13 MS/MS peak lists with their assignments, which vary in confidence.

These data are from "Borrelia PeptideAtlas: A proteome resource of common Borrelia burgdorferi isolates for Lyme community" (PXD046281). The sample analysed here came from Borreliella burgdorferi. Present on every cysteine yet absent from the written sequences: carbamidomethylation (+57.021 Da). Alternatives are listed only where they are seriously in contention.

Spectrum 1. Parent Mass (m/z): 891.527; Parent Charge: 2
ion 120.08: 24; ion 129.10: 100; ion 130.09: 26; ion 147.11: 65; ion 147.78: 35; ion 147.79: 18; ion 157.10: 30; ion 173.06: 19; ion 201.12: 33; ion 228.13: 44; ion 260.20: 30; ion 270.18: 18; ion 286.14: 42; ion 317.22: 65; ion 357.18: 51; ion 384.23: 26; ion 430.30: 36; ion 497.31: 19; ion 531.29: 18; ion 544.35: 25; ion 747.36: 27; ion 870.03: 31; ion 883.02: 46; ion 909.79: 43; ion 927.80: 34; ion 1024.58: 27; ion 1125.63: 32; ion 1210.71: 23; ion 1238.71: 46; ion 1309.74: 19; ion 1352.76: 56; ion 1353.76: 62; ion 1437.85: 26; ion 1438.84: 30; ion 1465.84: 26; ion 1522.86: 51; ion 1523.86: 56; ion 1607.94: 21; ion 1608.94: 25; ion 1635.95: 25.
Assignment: [+42.0106]-IIN[+0.9840]IIREETINLGLK
Confidence: secure, 99%
Assignments:
ion 120.08: 24 n/a; ion 129.10: 100 y1-H2O; ion 130.09: 26 y1-NH3; ion 147.11: 65 y1; ion 147.78: 35 n/a; ion 147.79: 18 n/a; ion 157.10: 30 n/a; ion 173.06: 19 n/a; ion 201.12: 33 n/a; ion 228.13: 44 IN internal; ion 260.20: 30 y2; ion 270.18: 18 n/a; ion 286.14: 42 n/a; ion 317.22: 65 y3; ion 357.18: 51 n/a; ion 384.23: 26 b3; ion 430.30: 36 y4; ion 497.31: 19 b4; ion 531.29: 18 n/a; ion 544.35: 25 y5; ion 747.36: 27 n/a; ion 870.03: 31 n/a; ion 883.02: 46 parent-NH3^2; ion 909.79: 43 n/a; ion 927.80: 34 n/a; ion 1024.58: 27 b8; ion 1125.63: 32 b9; ion 1210.71: 23 a10; ion 1238.71: 46 b10; ion 1309.74: 19 n/a; ion 1352.76: 56 b11; ion 1353.76: 62 b11 isotope; ion 1437.85: 26 a12; ion 1438.84: 30 a12 isotope; ion 1465.84: 26 b12; ion 1522.86: 51 b13; ion 1523.86: 56 b13 isotope; ion 1607.94: 21 a14; ion 1608.94: 25 y14-H2O; ion 1635.95: 25 b14.

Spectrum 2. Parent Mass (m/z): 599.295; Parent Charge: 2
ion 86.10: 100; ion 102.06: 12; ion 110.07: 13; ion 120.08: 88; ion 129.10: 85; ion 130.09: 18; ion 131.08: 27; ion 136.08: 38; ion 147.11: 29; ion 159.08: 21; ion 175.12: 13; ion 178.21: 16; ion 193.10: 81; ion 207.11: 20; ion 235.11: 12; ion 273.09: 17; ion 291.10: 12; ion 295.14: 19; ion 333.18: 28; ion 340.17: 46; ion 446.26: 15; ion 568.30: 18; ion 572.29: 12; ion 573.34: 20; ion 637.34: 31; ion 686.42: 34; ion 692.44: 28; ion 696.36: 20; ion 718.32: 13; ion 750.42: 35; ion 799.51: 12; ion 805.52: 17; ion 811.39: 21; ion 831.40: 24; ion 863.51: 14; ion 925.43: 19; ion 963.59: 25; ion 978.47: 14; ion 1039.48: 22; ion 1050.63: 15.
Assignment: unassigned

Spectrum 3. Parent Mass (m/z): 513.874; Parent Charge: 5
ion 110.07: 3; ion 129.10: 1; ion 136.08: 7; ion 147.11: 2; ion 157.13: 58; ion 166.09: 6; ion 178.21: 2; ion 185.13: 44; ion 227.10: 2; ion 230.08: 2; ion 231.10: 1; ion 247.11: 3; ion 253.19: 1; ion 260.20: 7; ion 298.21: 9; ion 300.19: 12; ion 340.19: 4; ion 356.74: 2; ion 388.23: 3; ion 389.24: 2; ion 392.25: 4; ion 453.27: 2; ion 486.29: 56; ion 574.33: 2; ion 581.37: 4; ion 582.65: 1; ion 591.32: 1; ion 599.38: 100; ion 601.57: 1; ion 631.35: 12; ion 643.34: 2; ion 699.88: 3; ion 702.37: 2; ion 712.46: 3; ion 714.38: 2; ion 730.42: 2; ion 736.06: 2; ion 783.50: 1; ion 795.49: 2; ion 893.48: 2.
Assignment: no confident match

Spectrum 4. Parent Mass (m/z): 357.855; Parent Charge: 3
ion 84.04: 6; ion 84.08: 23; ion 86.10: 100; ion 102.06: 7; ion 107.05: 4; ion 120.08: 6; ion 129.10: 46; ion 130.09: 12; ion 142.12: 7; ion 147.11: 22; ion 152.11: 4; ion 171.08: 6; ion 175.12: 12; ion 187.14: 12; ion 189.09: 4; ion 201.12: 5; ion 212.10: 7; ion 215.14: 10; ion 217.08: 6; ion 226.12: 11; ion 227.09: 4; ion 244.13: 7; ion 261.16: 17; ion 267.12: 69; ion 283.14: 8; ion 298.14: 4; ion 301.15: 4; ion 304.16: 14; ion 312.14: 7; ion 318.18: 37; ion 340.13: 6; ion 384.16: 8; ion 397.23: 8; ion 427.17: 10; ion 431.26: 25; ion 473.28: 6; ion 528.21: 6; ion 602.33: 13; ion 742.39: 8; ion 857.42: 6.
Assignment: unknown

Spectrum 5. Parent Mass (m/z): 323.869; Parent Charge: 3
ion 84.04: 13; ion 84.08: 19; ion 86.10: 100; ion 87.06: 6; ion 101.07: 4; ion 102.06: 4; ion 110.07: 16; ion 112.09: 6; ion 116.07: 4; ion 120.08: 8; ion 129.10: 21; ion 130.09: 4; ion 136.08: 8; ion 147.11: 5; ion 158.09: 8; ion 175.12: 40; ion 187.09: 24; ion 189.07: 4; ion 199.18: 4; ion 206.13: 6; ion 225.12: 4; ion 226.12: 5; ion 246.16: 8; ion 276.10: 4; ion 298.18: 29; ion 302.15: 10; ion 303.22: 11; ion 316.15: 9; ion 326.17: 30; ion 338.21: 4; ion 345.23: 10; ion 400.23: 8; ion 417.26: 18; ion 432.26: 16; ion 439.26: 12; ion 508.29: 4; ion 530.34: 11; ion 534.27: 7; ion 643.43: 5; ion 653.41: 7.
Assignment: [-18.0106]-ELTINIRK selected as M+1
Confidence: probable, 90%
Close rivals: [-18.0106]-ELTIINRK selected as M+1 [outside chance, 5%]
Two adjacent residues could be the other way round.
Assignments, taking the likeliest candidate:
ion 84.04: 13 a1; ion 84.08: 19 Imm-K-NH3; ion 86.10: 100 Imm-L/I; ion 87.06: 6 Imm-N; ion 101.07: 4 n/a; ion 102.06: 4 Imm-E; ion 110.07: 16 n/a; ion 112.09: 6 Imm-R-NH3; ion 116.07: 4 n/a; ion 120.08: 8 n/a; ion 129.10: 21 y1-H2O; ion 130.09: 4 y1-NH3; ion 136.08: 8 n/a; ion 147.11: 5 y1; ion 158.09: 8 n/a; ion 175.12: 40 n/a; ion 187.09: 24 n/a; ion 189.07: 4 n/a; ion 199.18: 4 n/a; ion 206.13: 6 n/a; ion 225.12: 4 b2; ion 226.12: 5 n/a; ion 246.16: 8 n/a; ion 276.10: 4 n/a; ion 298.18: 29 a3; ion 302.15: 10 n/a; ion 303.22: 11 y2; ion 316.15: 9 n/a; ion 326.17: 30 b3; ion 338.21: 4 n/a; ion 345.23: 10 n/a; ion 400.23: 8 n/a; ion 417.26: 18 n/a; ion 432.26: 16 n/a; ion 439.26: 12 b4; ion 508.29: 4 n/a; ion 530.34: 11 y4; ion 534.27: 7 n/a; ion 643.43: 5 y5; ion 653.41: 7 n/a.

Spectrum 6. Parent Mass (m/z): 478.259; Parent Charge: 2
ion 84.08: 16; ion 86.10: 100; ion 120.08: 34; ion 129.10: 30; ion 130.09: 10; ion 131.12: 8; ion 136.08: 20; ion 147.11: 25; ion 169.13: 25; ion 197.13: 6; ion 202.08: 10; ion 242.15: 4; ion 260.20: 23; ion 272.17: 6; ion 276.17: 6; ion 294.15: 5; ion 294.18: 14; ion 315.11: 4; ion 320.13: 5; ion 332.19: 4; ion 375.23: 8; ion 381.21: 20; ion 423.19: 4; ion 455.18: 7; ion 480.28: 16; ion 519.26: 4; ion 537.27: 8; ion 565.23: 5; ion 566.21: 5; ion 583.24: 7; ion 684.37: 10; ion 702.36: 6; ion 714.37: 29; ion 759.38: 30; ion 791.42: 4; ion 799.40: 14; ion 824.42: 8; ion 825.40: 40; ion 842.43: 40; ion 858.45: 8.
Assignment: PVGPCIGQK
Confidence: probable, 90%
Assignments:
ion 84.08: 16 Imm-K-NH3; ion 86.10: 100 Imm-L/I; ion 120.08: 34 n/a; ion 129.10: 30 y1-H2O; ion 130.09: 10 y1-NH3; ion 131.12: 8 n/a; ion 136.08: 20 n/a; ion 147.11: 25 y1; ion 169.13: 25 a2; ion 197.13: 6 b2; ion 202.08: 10 n/a; ion 242.15: 4 n/a; ion 260.20: 23 n/a; ion 272.17: 6 n/a; ion 276.17: 6 n/a; ion 294.15: 5 n/a; ion 294.18: 14 n/a; ion 315.11: 4 GPC internal; ion 320.13: 5 n/a; ion 332.19: 4 y3; ion 375.23: 8 n/a; ion 381.21: 20 n/a; ion 423.19: 4 n/a; ion 455.18: 7 n/a; ion 480.28: 16 n/a; ion 519.26: 4 n/a; ion 537.27: 8 n/a; ion 565.23: 5 n/a; ion 566.21: 5 n/a; ion 583.24: 7 n/a; ion 684.37: 10 n/a; ion 702.36: 6 y6; ion 714.37: 29 n/a; ion 759.38: 30 y7; ion 791.42: 4 n/a; ion 799.40: 14 n/a; ion 824.42: 8 n/a; ion 825.40: 40 n/a; ion 842.43: 40 n/a; ion 858.45: 8 y8.

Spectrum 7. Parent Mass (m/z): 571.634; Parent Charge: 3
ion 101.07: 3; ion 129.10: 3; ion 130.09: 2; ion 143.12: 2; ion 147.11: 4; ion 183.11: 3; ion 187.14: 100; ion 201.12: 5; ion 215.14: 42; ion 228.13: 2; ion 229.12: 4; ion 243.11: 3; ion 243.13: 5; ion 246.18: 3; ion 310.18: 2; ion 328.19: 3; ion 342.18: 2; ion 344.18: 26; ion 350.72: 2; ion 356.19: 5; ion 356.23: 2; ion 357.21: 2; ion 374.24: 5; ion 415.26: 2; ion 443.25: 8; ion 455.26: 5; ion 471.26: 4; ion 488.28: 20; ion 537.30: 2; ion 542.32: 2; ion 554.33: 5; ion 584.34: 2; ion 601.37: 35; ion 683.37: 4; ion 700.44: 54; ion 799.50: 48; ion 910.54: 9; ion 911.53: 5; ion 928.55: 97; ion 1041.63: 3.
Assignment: no peptide assigned

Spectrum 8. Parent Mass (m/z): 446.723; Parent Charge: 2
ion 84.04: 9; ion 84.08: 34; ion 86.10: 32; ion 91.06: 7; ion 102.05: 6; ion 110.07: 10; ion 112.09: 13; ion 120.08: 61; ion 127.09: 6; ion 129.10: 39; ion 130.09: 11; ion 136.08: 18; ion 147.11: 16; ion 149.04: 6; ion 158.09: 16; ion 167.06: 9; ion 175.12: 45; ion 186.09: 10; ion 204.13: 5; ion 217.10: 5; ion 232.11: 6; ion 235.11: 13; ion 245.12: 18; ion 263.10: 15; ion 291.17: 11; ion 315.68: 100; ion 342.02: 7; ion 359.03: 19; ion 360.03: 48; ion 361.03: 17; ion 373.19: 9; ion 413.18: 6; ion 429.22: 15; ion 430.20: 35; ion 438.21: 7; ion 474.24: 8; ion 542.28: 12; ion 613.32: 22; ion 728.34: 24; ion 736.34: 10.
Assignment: no confident match

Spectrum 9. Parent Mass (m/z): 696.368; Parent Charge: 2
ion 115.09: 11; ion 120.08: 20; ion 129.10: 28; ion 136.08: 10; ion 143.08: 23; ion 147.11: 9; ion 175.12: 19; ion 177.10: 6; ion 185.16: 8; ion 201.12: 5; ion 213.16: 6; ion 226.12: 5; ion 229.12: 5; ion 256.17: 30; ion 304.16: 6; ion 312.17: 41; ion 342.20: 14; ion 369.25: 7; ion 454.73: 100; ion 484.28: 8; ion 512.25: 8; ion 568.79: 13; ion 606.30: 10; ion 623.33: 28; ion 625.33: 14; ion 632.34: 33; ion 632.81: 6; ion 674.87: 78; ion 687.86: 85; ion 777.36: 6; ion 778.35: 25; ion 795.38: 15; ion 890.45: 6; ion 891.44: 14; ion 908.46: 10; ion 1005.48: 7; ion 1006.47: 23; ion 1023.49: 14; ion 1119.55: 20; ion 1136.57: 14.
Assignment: [+42.0106]-VILDIGDYRER selected as M+1
Confidence: probable, 90%
Assignments:
ion 115.09: 11 n/a; ion 120.08: 20 n/a; ion 129.10: 28 n/a; ion 136.08: 10 Imm-Y; ion 143.08: 23 n/a; ion 147.11: 9 n/a; ion 175.12: 19 y1; ion 177.10: 6 n/a; ion 185.16: 8 n/a; ion 201.12: 5 LD-CO internal; ion 213.16: 6 n/a; ion 226.12: 5 n/a; ion 229.12: 5 LD internal; ion 256.17: 30 n/a; ion 304.16: 6 y2; ion 312.17: 41 n/a; ion 342.20: 14 ILD internal; ion 369.25: 7 n/a; ion 454.73: 100 y7^2; ion 484.28: 8 n/a; ion 512.25: 8 y8^2; ion 568.79: 13 y9^2; ion 606.30: 10 y4-NH3; ion 623.33: 28 y4; ion 625.33: 14 y10^2; ion 632.34: 33 n/a; ion 632.81: 6 n/a; ion 674.87: 78 n/a; ion 687.86: 85 n/a; ion 777.36: 6 y6-H2O; ion 778.35: 25 y6-NH3; ion 795.38: 15 y6; ion 890.45: 6 y7-H2O; ion 891.44: 14 y7-NH3; ion 908.46: 10 y7; ion 1005.48: 7 y8-H2O; ion 1006.47: 23 y8-NH3; ion 1023.49: 14 y8; ion 1119.55: 20 y9-NH3; ion 1136.57: 14 y9.

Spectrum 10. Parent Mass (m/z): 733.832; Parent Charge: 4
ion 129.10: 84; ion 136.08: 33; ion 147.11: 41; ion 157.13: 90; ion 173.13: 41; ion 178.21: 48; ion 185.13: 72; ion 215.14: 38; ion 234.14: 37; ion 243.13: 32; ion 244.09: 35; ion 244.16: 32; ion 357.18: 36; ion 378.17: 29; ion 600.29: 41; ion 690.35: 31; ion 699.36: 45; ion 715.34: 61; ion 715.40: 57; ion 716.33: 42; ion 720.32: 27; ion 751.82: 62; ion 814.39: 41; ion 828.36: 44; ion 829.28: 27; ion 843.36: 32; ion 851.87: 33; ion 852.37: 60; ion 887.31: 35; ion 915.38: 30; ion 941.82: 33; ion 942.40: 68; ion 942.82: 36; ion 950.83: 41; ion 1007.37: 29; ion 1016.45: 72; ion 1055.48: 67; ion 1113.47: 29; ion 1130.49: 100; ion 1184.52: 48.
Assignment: KEDINVDSDNVSIGNM[+15.9949]ELNNNNDHSK selected as M+1
Confidence: secure, 99%
Assignments:
ion 129.10: 84 y1-H2O; ion 136.08: 33 n/a; ion 147.11: 41 y1; ion 157.13: 90 n/a; ion 173.13: 41 n/a; ion 178.21: 48 n/a; ion 185.13: 72 n/a; ion 215.14: 38 EL-CO internal; ion 234.14: 37 y2; ion 243.13: 32 EL internal; ion 244.09: 35 n/a; ion 244.16: 32 n/a; ion 357.18: 36 ELN internal; ion 378.17: 29 n/a; ion 600.29: 41 b5; ion 690.35: 31 n/a; ion 699.36: 45 b6; ion 715.34: 61 b13^2; ion 715.40: 57 n/a; ion 716.33: 42 n/a; ion 720.32: 27 n/a; ion 751.82: 62 y13^2; ion 814.39: 41 b7; ion 828.36: 44 y7; ion 829.28: 27 n/a; ion 843.36: 32 y15-NH3^2; ion 851.87: 33 y15^2; ion 852.37: 60 y15^2 isotope; ion 887.31: 35 n/a; ion 915.38: 30 n/a; ion 941.82: 33 n/a; ion 942.40: 68 y8; ion 942.82: 36 n/a; ion 950.83: 41 n/a; ion 1007.37: 29 n/a; ion 1016.45: 72 b9; ion 1055.48: 67 y9; ion 1113.47: 29 b10-NH3; ion 1130.49: 100 b10; ion 1184.52: 48 y10.

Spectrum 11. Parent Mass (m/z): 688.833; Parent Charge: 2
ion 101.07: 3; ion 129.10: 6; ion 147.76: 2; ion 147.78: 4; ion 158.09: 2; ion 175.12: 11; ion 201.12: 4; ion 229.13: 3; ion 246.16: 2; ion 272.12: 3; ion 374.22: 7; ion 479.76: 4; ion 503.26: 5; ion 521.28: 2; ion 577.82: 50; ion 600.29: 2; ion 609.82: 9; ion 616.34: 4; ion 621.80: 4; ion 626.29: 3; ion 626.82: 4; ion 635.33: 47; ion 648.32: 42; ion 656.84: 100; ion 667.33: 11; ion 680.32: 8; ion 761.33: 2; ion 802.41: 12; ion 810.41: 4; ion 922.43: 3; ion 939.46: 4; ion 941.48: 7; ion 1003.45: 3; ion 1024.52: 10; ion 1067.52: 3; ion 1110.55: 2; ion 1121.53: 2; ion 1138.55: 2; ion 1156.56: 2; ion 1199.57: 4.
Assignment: [+42.0106]-DLM[+15.9949]RDALEQAR selected as M+1
Confidence: probable, 90%
Assignments:
ion 101.07: 3 Imm-Q; ion 129.10: 6 n/a; ion 147.76: 2 n/a; ion 147.78: 4 n/a; ion 158.09: 2 y1-NH3; ion 175.12: 11 y1; ion 201.12: 4 n/a; ion 229.13: 3 y2-NH3; ion 246.16: 2 y2; ion 272.12: 3 n/a; ion 374.22: 7 y3; ion 479.76: 4 y8^2; ion 503.26: 5 y4; ion 521.28: 2 n/a; ion 577.82: 50 y10-CH4SO^2; ion 600.29: 2 n/a; ion 609.82: 9 y10^2; ion 616.34: 4 y5; ion 621.80: 4 n/a; ion 626.29: 3 n/a; ion 626.82: 4 n/a; ion 635.33: 47 n/a; ion 648.32: 42 n/a; ion 656.84: 100 n/a; ion 667.33: 11 n/a; ion 680.32: 8 n/a; ion 761.33: 2 n/a; ion 802.41: 12 y7; ion 810.41: 4 n/a; ion 922.43: 3 n/a; ion 939.46: 4 n/a; ion 941.48: 7 y8-NH3; ion 1003.45: 3 n/a; ion 1024.52: 10 n/a; ion 1067.52: 3 n/a; ion 1110.55: 2 n/a; ion 1121.53: 2 n/a; ion 1138.55: 2 n/a; ion 1156.56: 2 n/a; ion 1199.57: 4 n/a.

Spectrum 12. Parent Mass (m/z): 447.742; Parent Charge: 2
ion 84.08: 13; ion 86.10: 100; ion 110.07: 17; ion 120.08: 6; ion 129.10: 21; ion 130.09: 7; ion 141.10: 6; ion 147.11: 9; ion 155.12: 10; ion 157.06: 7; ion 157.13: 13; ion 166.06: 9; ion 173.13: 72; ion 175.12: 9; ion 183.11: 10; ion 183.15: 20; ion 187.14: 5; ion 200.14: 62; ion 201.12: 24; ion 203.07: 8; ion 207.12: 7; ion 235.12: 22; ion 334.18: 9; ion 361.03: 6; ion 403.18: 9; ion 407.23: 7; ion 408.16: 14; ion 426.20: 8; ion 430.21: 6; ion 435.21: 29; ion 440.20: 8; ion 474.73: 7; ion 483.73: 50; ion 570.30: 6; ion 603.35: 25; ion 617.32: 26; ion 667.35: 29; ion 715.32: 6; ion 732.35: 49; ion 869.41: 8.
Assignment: NIPYM[+15.9949]LK
Confidence: secure, 99%
Assignments:
ion 84.08: 13 Imm-K-NH3; ion 86.10: 100 Imm-L/I; ion 110.07: 17 n/a; ion 120.08: 6 n/a; ion 129.10: 21 y1-H2O; ion 130.09: 7 y1-NH3; ion 141.10: 6 n/a; ion 147.11: 9 y1; ion 155.12: 10 n/a; ion 157.06: 7 n/a; ion 157.13: 13 n/a; ion 166.06: 9 n/a; ion 173.13: 72 n/a; ion 175.12: 9 n/a; ion 183.11: 10 n/a; ion 183.15: 20 n/a; ion 187.14: 5 n/a; ion 200.14: 62 a2; ion 201.12: 24 n/a; ion 203.07: 8 n/a; ion 207.12: 7 n/a; ion 235.12: 22 n/a; ion 334.18: 9 y5^2; ion 361.03: 6 n/a; ion 403.18: 9 n/a; ion 407.23: 7 y3; ion 408.16: 14 PYM[+15.9949] internal; ion 426.20: 8 n/a; ion 430.21: 6 n/a; ion 435.21: 29 n/a; ion 440.20: 8 n/a; ion 474.73: 7 n/a; ion 483.73: 50 n/a; ion 570.30: 6 y4; ion 603.35: 25 y5-CH4SO; ion 617.32: 26 n/a; ion 667.35: 29 y5; ion 715.32: 6 n/a; ion 732.35: 49 n/a; ion 869.41: 8 n/a.

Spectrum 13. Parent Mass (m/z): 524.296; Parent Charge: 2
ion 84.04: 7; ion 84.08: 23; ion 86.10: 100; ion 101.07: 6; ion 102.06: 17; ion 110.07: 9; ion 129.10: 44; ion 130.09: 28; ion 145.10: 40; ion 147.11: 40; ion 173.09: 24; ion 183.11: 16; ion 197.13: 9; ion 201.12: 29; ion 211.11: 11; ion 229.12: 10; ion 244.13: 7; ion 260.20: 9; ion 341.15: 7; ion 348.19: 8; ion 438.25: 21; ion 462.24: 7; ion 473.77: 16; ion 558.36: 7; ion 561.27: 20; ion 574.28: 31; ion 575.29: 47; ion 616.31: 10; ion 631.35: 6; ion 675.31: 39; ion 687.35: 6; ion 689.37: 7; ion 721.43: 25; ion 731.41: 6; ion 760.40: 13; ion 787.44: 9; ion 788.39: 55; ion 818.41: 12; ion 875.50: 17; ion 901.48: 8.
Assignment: [+42.0106]-QNFKN[+0.9840]IIK
Confidence: uncertain, 45%
Close rivals: [+42.0106]-QN[+0.9840]FKNIIK [uncertain, 40%]
The site of the modification is ambiguous.
Assignments, taking the likeliest candidate:
ion 84.04: 7 Imm-Q-NH3; ion 84.08: 23 Imm-K-NH3; ion 86.10: 100 Imm-L/I; ion 101.07: 6 Imm-Q; ion 102.06: 17 n/a; ion 110.07: 9 n/a; ion 129.10: 44 y1-H2O; ion 130.09: 28 y1-NH3; ion 145.10: 40 n/a; ion 147.11: 40 y1; ion 173.09: 24 n/a; ion 183.11: 16 n/a; ion 197.13: 9 n/a; ion 201.12: 29 n/a; ion 211.11: 11 n/a; ion 229.12: 10 n/a; ion 244.13: 7 n/a; ion 260.20: 9 y2; ion 341.15: 7 n/a; ion 348.19: 8 n/a; ion 438.25: 21 n/a; ion 462.24: 7 n/a; ion 473.77: 16 n/a; ion 558.36: 7 n/a; ion 561.27: 20 n/a; ion 574.28: 31 n/a; ion 575.29: 47 n/a; ion 616.31: 10 n/a; ion 631.35: 6 n/a; ion 675.31: 39 b5; ion 687.35: 6 n/a; ion 689.37: 7 n/a; ion 721.43: 25 n/a; ion 731.41: 6 n/a; ion 760.40: 13 a6; ion 787.44: 9 n/a; ion 788.39: 55 b6; ion 818.41: 12 n/a; ion 875.50: 17 n/a; ion 901.48: 8 b7.